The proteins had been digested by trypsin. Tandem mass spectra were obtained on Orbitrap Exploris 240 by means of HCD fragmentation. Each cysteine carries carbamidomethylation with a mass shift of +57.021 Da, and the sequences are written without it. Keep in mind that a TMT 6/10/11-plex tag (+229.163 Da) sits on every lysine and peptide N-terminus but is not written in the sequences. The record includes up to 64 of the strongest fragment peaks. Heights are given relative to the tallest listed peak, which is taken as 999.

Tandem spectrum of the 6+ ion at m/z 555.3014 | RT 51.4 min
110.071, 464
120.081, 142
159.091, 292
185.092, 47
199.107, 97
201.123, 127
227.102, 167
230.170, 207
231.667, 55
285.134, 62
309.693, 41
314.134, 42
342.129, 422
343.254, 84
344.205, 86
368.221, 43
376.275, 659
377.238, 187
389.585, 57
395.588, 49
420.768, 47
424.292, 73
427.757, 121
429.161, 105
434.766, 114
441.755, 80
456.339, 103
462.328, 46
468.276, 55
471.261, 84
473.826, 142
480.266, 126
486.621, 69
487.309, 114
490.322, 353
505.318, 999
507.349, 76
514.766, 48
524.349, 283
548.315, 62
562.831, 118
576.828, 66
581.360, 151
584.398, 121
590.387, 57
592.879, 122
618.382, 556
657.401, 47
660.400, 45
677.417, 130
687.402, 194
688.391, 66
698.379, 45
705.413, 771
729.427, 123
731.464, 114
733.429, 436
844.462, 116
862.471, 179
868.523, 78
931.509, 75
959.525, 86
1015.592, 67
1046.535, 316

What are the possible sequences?
- LIQFHFHWGSSDGQGSEHTVNKK: 0.99

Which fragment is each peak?
H immonium = 110.071; F immonium = 120.081; W immonium = 159.091; tag ion = 230.170; b_1 = 343.254; y_1 = 376.275; y_6^3 = 395.588; y_3^2 = 424.292; b_5^2 = 434.766; b_2 = 456.339; y_4^2 = 473.826; y_9^3 = 486.621; y_5^2 = 524.349; y_11^3 = 548.315; b_7^2 = 576.828; b_3 = 584.398; y_6^2 = 592.879; y_7^2 = 657.401; b_9^2 = 698.379; y_9^2 = 729.427; b_4 = 731.464; b_5 = 868.523; b_6 = 1015.592
Probable co-eluting peptide: FIQSPEDLEK/3 at m/z 555.31, with b_2 = 490.322; y_2 = 505.318; b_3 = 618.382; b_4 = 705.413; y_4 = 733.429; y_5 = 862.471; b_6 = 931.509; y_6 = 959.525; b_7 = 1046.535